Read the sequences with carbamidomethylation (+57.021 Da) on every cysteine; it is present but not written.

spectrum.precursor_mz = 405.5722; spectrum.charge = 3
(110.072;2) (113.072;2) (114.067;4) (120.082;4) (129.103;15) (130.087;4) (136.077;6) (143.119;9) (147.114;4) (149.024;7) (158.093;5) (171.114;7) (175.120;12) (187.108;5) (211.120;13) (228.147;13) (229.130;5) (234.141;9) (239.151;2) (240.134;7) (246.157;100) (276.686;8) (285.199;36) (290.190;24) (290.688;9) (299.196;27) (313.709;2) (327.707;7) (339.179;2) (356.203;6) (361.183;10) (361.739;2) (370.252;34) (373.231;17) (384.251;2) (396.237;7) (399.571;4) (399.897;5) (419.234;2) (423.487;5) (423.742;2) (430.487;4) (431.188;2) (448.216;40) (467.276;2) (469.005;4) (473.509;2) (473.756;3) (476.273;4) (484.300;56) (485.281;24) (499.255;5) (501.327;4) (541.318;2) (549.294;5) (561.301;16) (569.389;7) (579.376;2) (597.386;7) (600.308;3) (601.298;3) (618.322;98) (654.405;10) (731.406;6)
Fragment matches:
mz,ion
143.119,int. IG-CO
158.093,y1-NH3
171.114,int. IG
175.120,y1
211.120,b2-NH3
228.147,b2
229.130,y2-NH3
234.141,b4-NH3++
246.157,y2
290.190,b5-H2O++
299.196,b5++
327.707,b6++
339.179,b3-NH3
356.203,b3
361.183,y3
384.251,b7++
399.571,parent-H2O+++
399.897,parent-NH3+++
431.188,y4-NH3
448.216,y4
467.276,b4-NH3
476.273,b9-H2O++
484.300,b4
485.281,b9++
561.301,y5
569.389,a5
579.376,b5-H2O
597.386,b5
600.308,y6-H2O
601.298,y6-NH3
618.322,y6
654.405,b6
731.406,y7
Proposed peptide: ARQKIGLSDAR
Est. probability: 0.99
Mods: none | Calculated monoisotopic mass: 1213.6891 Da | Error: +4.6 ppm | Source protein: Polymerase delta-interacting protein 3 (POLDIP3, Q9BY77) | Position in protein: 56-66 | Residues the ladder does not order: A1-R2

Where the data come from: The sample is from Homo sapiens. Peptide fragmentation: HCD.